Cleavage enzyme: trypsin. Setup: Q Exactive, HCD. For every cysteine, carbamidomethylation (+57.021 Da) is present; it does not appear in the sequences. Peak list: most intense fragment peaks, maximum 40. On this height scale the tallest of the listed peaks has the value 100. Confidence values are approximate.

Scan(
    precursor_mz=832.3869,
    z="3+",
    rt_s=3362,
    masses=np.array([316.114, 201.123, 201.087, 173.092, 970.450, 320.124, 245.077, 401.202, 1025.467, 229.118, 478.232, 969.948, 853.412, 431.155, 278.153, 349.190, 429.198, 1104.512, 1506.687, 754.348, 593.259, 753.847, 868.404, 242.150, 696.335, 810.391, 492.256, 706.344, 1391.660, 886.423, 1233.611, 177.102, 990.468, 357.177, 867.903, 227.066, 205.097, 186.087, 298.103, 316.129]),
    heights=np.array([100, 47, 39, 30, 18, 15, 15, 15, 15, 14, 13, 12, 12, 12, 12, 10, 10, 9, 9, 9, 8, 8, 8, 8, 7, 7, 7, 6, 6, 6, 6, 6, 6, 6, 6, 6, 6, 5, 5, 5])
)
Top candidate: AEDIQGFDIDSSINHFLDEAMK, probability 99%
Modified residues: none | Molecular formula: C108H163N27O39S | Precursor mass error: +2.7 ppm | Bond coverage: 16 of 21 | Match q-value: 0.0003 | Neutral mass: 2494.139 Da
Fragment annotation:
316.11,b3
201.12,int. SI
201.09,b2
173.09,a2
970.45,y17++ isotope
320.12,int. GFD
245.08,int. ED
401.20,a4
1025.47,y18-NH3++
229.12,int. DI
478.23,y4
969.95,y17++
853.41,y7
278.15,y2
349.19,y3
429.20,b4
1104.51,y9
1506.69,y13
754.35,y13++ isotope
593.26,y5
753.85,y13++
868.40,y15++ isotope
242.15,int. IQ
696.34,y12++
810.39,y14++
706.34,y6
1391.66,y12
177.10,int. GF-CO
990.47,y8
357.18,int. DIQ
867.90,y15++
227.07,int. ED-H2O
205.10,int. GF
186.09,int. QG
298.10,b3-H2O